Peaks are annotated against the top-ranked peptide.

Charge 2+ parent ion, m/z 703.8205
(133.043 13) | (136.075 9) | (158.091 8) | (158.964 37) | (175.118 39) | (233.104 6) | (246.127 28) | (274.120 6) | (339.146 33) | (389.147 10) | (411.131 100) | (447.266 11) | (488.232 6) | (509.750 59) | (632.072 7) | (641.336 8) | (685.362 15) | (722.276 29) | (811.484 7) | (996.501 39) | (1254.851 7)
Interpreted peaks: y1 +R at 175.118, y6 at 685.362, b6 at 722.276, y1-NH3 at 158.091
Plausible peptides:
  M(+15.99)EDSSRPSTPQR [uncertain]

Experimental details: Sampled organism(s): Homo sapiens. The sample: material: well-differentiated pediatric bronchial epithelial cell culture secretome; time: 96 hours post-infection. Digest: trypsin. The instrument was Q Exactive, and the fragmentation method was HCD.